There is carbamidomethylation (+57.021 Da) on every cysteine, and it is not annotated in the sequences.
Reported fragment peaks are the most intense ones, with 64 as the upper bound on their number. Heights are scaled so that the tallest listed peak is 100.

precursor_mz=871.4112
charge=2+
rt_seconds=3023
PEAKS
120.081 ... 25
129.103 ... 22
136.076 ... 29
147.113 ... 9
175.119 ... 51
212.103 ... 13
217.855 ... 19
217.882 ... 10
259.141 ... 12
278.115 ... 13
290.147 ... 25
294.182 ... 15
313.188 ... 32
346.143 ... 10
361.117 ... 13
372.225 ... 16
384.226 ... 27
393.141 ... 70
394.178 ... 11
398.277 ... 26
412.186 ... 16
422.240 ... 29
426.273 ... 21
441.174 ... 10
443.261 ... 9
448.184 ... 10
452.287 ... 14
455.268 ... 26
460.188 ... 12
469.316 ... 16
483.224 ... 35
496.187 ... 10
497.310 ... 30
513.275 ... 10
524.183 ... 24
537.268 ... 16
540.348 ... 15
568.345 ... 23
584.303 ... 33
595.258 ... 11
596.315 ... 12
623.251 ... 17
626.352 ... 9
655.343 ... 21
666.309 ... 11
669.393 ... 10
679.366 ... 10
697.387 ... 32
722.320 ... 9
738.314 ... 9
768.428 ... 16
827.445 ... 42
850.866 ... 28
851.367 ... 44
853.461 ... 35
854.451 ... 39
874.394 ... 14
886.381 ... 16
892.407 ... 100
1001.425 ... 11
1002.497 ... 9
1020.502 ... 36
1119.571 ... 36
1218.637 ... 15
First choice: YNDMVVKPEEN[Deamidated]GAFK
Estimated probability: 99%
Calculated mass: 1740.8029 Da | Precursor mass error: +2.8 ppm | Explained intensity: 40% | Bonds covered: 11 of 14 | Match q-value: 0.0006 | Protein: Dipeptidase (PBR_2039, D8DWK5)
Matched peaks: 120.08 is F immonium, 129.10 is y1-18, 136.08 is Y immonium, 147.11 is y1, 278.12 is b2, 294.18 is y2, 346.14 is internal-DMV, 361.12 is internal-NDM, 393.14 is b3, 422.24 is y4, 460.19 is internal-NDMV, 496.19 is a4, 524.18 is b4, 537.27 is y5, 595.26 is a5, 623.25 is b5, 666.31 is y6, 722.32 is b6, 874.39 is y8-18, 892.41 is y8, 1002.50 is y9-18, 1020.50 is y9, 1119.57 is y10, 1218.64 is y11

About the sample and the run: The sample was obtained from Segatella baroniae B14. Sample conditions: strain: B14; material: cells; medium: M2-B. enzyme=trypsin. The measurements used Q Exactive HF as the mass spectrometer and HCD for fragmentation.